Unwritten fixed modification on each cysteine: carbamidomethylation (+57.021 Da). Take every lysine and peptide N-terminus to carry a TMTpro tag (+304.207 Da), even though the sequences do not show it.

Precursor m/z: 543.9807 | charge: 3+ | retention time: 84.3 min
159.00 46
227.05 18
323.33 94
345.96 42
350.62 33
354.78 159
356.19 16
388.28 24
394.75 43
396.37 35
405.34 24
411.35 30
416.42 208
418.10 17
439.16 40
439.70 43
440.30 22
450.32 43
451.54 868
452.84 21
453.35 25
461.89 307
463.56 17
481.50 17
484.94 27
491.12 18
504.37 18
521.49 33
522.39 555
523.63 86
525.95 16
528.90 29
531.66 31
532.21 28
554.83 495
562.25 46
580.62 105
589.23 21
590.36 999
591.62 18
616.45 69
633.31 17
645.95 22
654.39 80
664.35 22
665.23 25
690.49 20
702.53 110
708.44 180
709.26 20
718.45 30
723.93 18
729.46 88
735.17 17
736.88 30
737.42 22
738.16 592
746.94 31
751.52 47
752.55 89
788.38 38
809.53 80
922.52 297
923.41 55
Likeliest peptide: SAVSCLWAK
Posterior probability: 99%
Modifications: only the fixed ones
Theoretical neutral mass: 1628.9205 Da
Mass error: -0.2 ppm
Explained intensity: 62%
Backbone bonds with an ion: 5 of 8
Observed mass: 1628.920 Da
Fragment assignments: Imm-W at 159.00; y3++ at 354.78; b5++ at 405.34; y4++ at 411.35; y1 at 451.54; b6++ at 461.89; y2 at 522.39; b7++ at 554.83; b3 at 562.25; b8++ at 590.36; y3-H2O at 690.49; y3 at 708.44; y3 13C at 709.26; b5 at 809.53; b6 at 922.52; b6 13C at 923.41

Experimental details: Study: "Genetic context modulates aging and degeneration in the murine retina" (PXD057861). The analysed material came from Mus musculus. Enzyme: trypsin. The instrument was Orbitrap Eclipse, and the fragmentation method was CID. Fragment m/z values are accurate only to about 0.5.